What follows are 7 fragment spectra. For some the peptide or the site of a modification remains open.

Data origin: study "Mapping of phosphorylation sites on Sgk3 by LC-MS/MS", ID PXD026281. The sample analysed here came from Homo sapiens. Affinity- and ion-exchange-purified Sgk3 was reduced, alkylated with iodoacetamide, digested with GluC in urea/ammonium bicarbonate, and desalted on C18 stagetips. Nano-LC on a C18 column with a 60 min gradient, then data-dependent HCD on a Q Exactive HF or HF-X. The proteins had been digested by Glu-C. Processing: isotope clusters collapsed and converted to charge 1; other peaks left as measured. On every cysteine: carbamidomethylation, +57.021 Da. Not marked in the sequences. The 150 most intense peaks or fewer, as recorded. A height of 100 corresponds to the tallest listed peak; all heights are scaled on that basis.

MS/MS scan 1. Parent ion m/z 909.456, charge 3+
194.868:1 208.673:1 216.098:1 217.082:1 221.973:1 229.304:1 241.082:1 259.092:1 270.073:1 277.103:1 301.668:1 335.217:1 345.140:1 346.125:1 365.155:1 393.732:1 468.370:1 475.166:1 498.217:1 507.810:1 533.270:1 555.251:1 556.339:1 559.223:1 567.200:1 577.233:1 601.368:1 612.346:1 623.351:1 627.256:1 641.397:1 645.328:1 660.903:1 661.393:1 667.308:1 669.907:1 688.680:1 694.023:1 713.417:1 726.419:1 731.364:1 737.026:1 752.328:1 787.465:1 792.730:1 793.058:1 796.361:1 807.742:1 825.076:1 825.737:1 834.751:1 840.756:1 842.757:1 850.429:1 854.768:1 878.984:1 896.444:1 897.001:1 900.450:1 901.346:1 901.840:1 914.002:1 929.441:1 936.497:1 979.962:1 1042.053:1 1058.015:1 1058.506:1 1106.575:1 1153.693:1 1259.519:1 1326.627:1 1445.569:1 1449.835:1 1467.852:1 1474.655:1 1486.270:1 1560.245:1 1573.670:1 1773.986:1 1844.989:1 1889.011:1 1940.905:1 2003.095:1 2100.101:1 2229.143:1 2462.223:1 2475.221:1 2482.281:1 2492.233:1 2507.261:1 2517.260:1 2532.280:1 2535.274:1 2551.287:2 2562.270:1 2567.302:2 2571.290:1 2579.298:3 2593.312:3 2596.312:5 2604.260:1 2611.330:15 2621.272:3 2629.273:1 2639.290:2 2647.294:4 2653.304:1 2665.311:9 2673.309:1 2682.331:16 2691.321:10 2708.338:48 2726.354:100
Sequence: DGGIIRRTKRKGEGYSNPNEGATVE + a sodium ion in place of a proton (+21.982 Da) (site open)
Assignment confidence: 0.40
Fragment annotation: 498.217 y5 | 612.346 b6 | 627.256 y6 | 641.397 b11 2+ | 660.903 b12-H2O 2+ | 661.393 b12-NH3 2+ | 669.907 b12 2+ | 878.984 b16-H2O 2+ | 929.441 y17 2+ | 936.497 b17-NH3 2+ | 979.962 y18 2+ | 1042.053 b19-NH3 2+ | 1058.015 y19 2+ | 1106.575 b20-NH3 2+ | 1153.693 b10 | 1259.519 y12 | 1445.569 y14 | 1449.835 b13-H2O | 1467.852 b13 | 1573.670 y15 | 1889.011 b17 | 1940.905 y18-H2O | 2100.101 b19 | 2229.143 b20 | 2593.312 y24-H2O | 2611.330 y24 | 2726.354 p

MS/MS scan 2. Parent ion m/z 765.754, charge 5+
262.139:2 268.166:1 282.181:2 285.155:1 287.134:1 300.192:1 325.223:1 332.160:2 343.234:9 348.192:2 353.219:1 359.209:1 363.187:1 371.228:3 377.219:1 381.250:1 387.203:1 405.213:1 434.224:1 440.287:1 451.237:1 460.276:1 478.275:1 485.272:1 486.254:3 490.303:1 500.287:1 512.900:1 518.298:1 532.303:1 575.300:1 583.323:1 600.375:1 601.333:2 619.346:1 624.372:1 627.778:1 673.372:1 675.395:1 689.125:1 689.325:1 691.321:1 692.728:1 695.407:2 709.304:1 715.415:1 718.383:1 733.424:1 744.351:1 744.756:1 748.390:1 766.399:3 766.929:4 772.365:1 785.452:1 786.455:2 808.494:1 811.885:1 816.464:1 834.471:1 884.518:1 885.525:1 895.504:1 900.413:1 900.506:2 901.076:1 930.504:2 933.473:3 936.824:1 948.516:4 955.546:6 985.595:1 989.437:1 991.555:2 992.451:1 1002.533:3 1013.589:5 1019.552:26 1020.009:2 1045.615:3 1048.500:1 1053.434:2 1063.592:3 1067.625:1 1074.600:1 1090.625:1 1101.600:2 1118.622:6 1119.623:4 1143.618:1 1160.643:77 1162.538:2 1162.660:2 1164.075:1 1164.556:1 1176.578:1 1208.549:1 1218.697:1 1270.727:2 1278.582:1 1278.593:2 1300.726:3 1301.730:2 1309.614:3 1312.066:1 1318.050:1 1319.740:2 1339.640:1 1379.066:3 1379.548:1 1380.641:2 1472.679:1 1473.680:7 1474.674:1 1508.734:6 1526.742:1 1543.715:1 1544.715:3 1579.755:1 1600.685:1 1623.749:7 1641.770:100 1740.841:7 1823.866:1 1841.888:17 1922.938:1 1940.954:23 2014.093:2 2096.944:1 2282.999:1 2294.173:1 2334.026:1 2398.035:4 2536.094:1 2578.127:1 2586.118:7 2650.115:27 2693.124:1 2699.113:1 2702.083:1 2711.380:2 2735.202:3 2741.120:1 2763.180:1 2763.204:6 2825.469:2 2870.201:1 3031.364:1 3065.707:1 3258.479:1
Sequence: GRCGGRM(+15.99)FDCRDVAFTVGEGEDH(+15.99)DIPIGIDKALE
Assignment confidence: 0.35
Fragment annotation: 460.276 y4 | 478.275 y9 2+ | 575.300 y5 | 583.323 y11-H2O 2+ | 955.546 y9 | 989.437 b9-CH4SO | 992.451 b17-H2O 2+ | 1053.434 b9 | 1379.066 b24 2+ | 1823.866 y17 | 1922.938 y18 | 2693.124 b24-CH4SO | 2870.201 b25

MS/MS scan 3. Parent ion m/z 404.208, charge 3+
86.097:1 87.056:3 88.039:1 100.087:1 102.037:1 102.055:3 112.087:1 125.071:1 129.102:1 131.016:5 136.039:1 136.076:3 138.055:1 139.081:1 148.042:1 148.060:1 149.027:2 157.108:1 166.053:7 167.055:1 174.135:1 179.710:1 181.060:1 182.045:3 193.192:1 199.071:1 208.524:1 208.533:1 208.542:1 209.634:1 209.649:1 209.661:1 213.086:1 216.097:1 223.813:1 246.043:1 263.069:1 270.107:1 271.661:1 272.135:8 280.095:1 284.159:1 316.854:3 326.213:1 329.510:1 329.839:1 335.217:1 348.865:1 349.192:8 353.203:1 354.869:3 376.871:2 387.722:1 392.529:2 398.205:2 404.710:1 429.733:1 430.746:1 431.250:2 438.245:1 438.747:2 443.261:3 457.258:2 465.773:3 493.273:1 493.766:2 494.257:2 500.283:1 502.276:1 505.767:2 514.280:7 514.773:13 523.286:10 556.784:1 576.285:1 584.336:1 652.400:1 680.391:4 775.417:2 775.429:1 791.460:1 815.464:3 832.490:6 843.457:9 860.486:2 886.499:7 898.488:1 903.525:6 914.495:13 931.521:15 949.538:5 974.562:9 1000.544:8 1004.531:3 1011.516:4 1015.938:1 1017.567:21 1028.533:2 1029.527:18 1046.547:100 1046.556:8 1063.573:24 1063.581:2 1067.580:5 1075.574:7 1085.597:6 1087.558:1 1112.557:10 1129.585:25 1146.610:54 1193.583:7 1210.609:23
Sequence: RDRRIYANM(+15.99)
Assignment confidence: 0.99
Explained intensity: 27%
Source protein: Peptidyl-prolyl cis-trans isomerase FKBP5 (FKBP5, Q13451)
Fragment annotation: 86.097 imm. L/I | 87.056 imm. N | 88.039 imm. D | 102.055 y1-CH4SO | 112.087 imm. R-NH3 | 136.076 imm. Y | 148.042 y1-H2O | 166.053 y1 | 167.055 y1 13C | 216.097 y2-CH4SO | 263.069 y2-NH3 | 272.135 b2 | 280.095 y2 | 284.159 b4-NH3 2+ | 398.205 p-H2O 3+ | 430.746 b6 2+ | 457.258 b7-H2O 2+ | 514.280 b8-H2O 2+ | 514.773 b8-NH3 2+ | 523.286 b8 2+ | 584.336 b4 | 680.391 b5-NH3 | 832.490 a6 | 843.457 b6-NH3 | 860.486 b6 | 903.525 a7 | 914.495 b7-NH3 | 931.521 b7 | 1028.533 b8-NH3 | 1210.609 p

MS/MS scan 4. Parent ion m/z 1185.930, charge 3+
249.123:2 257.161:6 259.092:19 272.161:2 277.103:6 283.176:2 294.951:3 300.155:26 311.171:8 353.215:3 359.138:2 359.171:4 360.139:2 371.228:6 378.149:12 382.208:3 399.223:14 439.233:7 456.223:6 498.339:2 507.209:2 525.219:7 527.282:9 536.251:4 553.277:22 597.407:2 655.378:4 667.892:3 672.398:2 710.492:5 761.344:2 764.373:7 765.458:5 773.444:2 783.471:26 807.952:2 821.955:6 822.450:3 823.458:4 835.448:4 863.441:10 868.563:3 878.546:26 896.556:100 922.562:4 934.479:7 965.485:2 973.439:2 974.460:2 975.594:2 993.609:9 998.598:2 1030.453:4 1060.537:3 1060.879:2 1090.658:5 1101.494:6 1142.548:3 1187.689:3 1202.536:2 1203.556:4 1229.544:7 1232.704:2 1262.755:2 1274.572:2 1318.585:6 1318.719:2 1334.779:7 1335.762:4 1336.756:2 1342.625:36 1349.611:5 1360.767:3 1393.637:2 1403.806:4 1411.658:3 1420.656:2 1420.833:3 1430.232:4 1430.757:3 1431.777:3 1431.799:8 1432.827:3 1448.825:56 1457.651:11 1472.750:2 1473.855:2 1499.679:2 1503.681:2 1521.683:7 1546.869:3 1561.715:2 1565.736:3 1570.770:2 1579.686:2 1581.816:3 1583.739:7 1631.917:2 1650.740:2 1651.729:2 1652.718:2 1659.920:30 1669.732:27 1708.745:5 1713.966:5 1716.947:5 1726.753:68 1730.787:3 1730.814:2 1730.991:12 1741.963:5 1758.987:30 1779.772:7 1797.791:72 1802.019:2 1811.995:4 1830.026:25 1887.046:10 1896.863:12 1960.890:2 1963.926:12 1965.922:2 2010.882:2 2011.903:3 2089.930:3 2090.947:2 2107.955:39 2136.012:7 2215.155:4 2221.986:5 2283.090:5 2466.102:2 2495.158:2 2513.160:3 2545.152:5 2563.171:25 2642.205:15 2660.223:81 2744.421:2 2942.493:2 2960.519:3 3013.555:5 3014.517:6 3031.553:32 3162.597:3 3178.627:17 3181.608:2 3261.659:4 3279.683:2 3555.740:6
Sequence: ADLVQKKIPPPFNPNVAGPDDIRNFDTAFTEE
Assignment confidence: 0.99
Explained intensity: 80%
Source protein: Serine/threonine-protein kinase Sgk3 (SGK3, Q96BR1)
Fragment annotation: 249.123 internal FT | 257.161 internal QK | 259.092 y2-H2O | 272.161 a3 | 277.103 y2 | 300.155 b3 | 311.171 internal PNV | 359.171 internal PFN | 360.139 y3-H2O | 371.228 a4 | 378.149 y3 | 382.208 internal PNVA | 399.223 b4 | 439.233 internal PPPF | 456.223 internal PPFN | 498.339 internal QKKI | 507.209 y4-H2O | 525.219 y4 | 527.282 b5 | 553.277 internal PPPFN | 655.378 b6 | 667.892 b12 2+ | 765.458 b7-H2O | 773.444 b14 2+ | 783.471 b7 | 821.955 b15-NH3 2+ | 822.450 b15-NH3 2+ 13C | 868.563 a8 | 878.546 b8-H2O | 896.556 b8 | 975.594 b9-H2O | 993.609 b9 | 1090.658 b10 | 1229.544 y10 | 1334.779 b12 | 1342.625 y11 | 1420.833 a13 | 1430.232 b26 2+ | 1431.799 b13-NH3 | 1448.825 b13 | 1457.651 y12 | 1570.770 y28-NH3 2+ | 1631.917 a15 | 1659.920 b15 | 1669.732 y14 | 1708.745 y15-H2O | 1726.753 y15 | 1730.991 a16 | 1741.963 b16-NH3 | 1758.987 b16 | 1779.772 y16-H2O | 1797.791 y16 | 1802.019 a17 | 1830.026 b17 | 1887.046 b18 | 1896.863 y17 | 2089.930 y19-H2O | 2090.947 y19-H2O 13C | 2107.955 y19 | 2221.986 y20 | 2466.102 y22 | 2545.152 y23-H2O | 2563.171 y23 | 2642.205 y24-H2O | 2660.223 y24 | 2942.493 b27-H2O | 2960.519 b27 | 3013.555 b28-H2O | 3014.517 b28-NH3 | 3031.553 b28 | 3178.627 b29 | 3261.659 b30-H2O | 3279.683 b30

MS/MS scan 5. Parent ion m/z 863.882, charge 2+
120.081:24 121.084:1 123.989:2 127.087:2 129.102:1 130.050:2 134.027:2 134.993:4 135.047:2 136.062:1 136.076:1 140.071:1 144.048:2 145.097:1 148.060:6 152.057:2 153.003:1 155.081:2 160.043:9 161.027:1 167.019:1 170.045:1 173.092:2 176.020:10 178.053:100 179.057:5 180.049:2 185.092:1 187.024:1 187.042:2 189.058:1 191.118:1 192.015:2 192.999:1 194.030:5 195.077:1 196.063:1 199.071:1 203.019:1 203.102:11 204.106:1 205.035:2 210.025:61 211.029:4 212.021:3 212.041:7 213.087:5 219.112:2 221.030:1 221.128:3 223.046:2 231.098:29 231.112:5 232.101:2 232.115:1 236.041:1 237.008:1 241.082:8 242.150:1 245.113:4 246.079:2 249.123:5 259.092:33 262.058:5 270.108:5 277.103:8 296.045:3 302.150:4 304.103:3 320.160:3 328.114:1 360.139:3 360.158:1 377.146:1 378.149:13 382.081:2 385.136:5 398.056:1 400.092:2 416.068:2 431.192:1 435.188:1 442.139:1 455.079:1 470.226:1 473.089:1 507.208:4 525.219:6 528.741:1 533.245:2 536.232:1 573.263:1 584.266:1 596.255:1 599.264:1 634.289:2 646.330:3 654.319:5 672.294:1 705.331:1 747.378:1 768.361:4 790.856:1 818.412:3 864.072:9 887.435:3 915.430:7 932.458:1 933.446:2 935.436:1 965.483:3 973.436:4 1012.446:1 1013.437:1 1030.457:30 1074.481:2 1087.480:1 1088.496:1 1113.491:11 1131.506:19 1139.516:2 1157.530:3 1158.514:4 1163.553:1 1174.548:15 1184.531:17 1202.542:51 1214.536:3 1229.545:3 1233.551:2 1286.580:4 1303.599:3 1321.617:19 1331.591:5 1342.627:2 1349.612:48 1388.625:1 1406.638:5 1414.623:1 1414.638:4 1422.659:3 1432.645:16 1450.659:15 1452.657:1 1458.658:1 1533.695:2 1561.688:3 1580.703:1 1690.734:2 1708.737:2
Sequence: GPDDIRNFDTAFTEE
Assignment confidence: 0.99
Explained intensity: 56%
Source protein: Serine/threonine-protein kinase Sgk3 (SGK3, Q96BR1)
Fragment annotation: 120.081 imm. F | 121.084 imm. F 13C | 127.087 a2 | 130.050 y1-H2O | 145.097 internal TA-CO | 148.060 y1 | 155.081 b2 | 173.092 internal TA | 185.092 internal PD-CO | 191.118 internal AF-CO | 203.102 internal TE-CO | 204.106 internal TE-CO 13C | 213.087 internal PD | 219.112 internal AF | 221.128 internal FT-CO | 231.098 internal TE | 231.112 internal FT-H2O | 232.101 internal TE 13C | 232.115 internal FT-H2O 13C | 249.123 internal FT | 259.092 y2-H2O | 270.108 b3 | 277.103 y2 | 302.150 internal TAF-H2O | 320.160 internal TAF | 328.114 internal PDD | 360.139 y3-H2O | 377.146 internal NFD | 378.149 y3 | 385.136 b4 | 435.188 internal FDTA | 507.208 y4-H2O | 525.219 y4 | 533.245 internal RNFD | 596.255 y5 | 654.319 b6 | 768.361 b7 | 887.435 a8 | 915.430 b8 | 1012.446 b9-H2O | 1013.437 b9-NH3 | 1030.457 b9 | 1113.491 b10-H2O | 1131.506 b10 | 1174.548 a11 | 1184.531 b11-H2O | 1202.542 b11 | 1229.545 y10 | 1321.617 a12 | 1331.591 b12-H2O | 1342.627 y11 | 1349.612 b12 | 1422.659 a13 | 1432.645 b13-H2O | 1450.659 b13 | 1561.688 b14-H2O

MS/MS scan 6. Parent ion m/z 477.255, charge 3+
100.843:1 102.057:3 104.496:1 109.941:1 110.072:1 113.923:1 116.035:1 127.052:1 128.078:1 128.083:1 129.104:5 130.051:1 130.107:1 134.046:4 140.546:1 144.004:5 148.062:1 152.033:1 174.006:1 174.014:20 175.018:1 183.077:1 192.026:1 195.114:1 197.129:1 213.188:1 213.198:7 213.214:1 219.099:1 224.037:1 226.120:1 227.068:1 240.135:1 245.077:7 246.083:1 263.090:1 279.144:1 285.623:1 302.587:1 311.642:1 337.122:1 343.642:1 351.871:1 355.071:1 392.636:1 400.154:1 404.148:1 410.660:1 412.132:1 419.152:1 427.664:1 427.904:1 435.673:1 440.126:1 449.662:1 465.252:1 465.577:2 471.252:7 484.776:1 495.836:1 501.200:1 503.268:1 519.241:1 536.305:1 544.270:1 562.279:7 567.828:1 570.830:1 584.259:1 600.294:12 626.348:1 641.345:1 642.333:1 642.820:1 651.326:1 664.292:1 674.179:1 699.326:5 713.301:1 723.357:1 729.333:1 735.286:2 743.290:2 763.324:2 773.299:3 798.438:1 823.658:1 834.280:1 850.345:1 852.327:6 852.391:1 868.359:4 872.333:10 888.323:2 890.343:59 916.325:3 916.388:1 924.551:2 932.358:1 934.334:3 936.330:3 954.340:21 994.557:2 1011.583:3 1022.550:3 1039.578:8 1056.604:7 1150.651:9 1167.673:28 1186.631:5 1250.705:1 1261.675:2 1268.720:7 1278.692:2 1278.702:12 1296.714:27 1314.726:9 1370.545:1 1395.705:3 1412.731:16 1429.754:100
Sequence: KDRQNRLGAKED
Assignment confidence: 0.90
Explained intensity: 47%
Source protein: Serine/threonine-protein kinase Sgk3 (SGK3, Q96BR1)
Fragment annotation: 102.057 imm. E | 116.035 y1-H2O | 134.046 y1 | 226.120 b2-H2O | 245.077 y2-H2O | 246.083 y2-H2O 13C | 263.090 y2 | 471.252 p-H2O 3+ | 484.776 b8 2+ | 519.241 y5 | 642.333 b5 | 642.820 y11-NH3 2+ | 651.326 y11 2+ | 798.438 b6 | 1011.583 a9 | 1022.550 b9-NH3 | 1039.578 b9 | 1150.651 b10-NH3 | 1167.673 b10 | 1186.631 y10 | 1268.720 a11 | 1278.702 b11-H2O | 1296.714 b11 | 1429.754 p

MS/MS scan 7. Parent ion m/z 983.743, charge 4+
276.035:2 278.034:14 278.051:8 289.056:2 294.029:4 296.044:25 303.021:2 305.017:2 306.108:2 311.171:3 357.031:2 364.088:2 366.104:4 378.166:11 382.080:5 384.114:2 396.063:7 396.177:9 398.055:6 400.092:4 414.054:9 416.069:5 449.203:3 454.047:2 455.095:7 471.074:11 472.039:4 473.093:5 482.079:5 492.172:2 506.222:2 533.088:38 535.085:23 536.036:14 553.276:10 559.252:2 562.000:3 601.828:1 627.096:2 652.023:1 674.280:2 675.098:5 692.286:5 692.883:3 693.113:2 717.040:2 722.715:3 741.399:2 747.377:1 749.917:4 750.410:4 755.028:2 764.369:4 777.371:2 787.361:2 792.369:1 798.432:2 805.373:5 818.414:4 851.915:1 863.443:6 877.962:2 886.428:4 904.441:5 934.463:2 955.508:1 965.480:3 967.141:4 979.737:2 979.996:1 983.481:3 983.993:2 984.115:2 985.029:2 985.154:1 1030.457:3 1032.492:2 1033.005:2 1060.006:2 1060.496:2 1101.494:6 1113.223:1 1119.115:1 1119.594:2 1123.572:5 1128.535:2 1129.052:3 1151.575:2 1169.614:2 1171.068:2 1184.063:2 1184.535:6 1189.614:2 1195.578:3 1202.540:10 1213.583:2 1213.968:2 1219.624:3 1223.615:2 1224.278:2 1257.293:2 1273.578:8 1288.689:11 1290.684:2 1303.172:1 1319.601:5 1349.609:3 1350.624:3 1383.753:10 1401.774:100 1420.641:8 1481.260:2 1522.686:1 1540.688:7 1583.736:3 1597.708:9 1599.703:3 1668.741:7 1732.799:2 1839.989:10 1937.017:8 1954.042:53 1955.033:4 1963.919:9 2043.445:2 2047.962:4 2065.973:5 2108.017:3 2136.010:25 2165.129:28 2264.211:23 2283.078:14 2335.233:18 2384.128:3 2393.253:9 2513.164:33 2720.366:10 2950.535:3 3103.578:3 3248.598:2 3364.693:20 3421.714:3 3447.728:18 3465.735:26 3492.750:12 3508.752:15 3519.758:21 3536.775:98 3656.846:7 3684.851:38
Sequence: SLSW(+31.99)ADLVQKKIPPPFNPNVAGPDDIRNFDTAFTE
Assignment confidence: 0.85
Explained intensity: 52%
Source protein: Serine/threonine-protein kinase Sgk3 (SGK3, Q96BR1)
Fragment annotation: 306.108 internal SW(+31.99) | 311.171 internal PNV | 378.166 y3-H2O | 396.177 y3 | 449.203 y4-H2O | 492.172 internal SW(+31.99)AD | 506.222 b4 | 553.276 internal PPPFN | 559.252 b5-H2O | 652.023 b17 3+ | 674.280 b6-H2O | 692.286 b6 | 692.883 b12-NH3 2+ | 741.399 b13-NH3 2+ | 749.917 b13 2+ | 777.371 a7 | 787.361 b7-H2O | 805.373 b7 | 886.428 b8-H2O | 904.441 b8 | 1032.492 b9 | 1195.578 y10-H2O | 1213.583 y10 | 1288.689 b11 | 1383.753 b12-H2O | 1401.774 b12 | 1522.686 y13-H2O | 1540.688 y13 | 1597.708 y14 | 1668.741 y15 | 1839.989 b16 | 1937.017 b17-NH3 | 1954.042 b17 | 1955.033 b17 13C | 2165.129 b19 | 2264.211 b20 | 2335.233 b21 | 2513.164 y23-H2O | 3364.693 b30 | 3447.728 b31-H2O | 3465.735 b31 | 3519.758 b32-NH3 | 3536.775 b32